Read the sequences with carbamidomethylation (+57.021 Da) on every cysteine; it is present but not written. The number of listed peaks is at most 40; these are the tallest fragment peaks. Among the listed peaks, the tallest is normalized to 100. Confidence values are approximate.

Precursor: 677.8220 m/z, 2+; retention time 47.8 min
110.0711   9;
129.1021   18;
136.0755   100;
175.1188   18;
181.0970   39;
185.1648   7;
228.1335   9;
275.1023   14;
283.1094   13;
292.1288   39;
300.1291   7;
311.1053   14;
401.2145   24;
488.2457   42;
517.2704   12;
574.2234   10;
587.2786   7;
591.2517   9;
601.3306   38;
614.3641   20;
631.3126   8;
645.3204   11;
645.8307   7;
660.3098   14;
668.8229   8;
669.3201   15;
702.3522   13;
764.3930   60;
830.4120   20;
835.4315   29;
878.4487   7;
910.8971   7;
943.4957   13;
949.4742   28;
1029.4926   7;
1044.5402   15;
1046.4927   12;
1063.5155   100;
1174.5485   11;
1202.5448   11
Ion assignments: {"immonium Y": 136.0755, "y1": 175.1188, "b2-NH3": 275.1023, "b2": 292.1288, "int NNA": 300.1291, "y3": 401.2145, "y4": 488.2457, "b5-NH3": 574.2234, "b5": 591.2517, "y5": 601.3306, "p-H2O++": 668.8229, "y6": 764.3930, "y7": 835.4315, "y8": 949.4742, "y9-NH3": 1046.4927, "y9": 1063.5155, "y10-NH3": 1174.5485}
Top hit: YQNNAYLSPER
Reliability: 99%
PTMs: none | Formula: C59H87N17O20 | Cleavages seen: 8 of 10

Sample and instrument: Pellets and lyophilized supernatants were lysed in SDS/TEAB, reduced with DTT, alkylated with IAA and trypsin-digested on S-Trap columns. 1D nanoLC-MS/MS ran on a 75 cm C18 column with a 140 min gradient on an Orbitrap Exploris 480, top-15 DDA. The proteins were cleaved with trypsin. Precursors were fragmented using HCD; instrument: Orbitrap Exploris 480.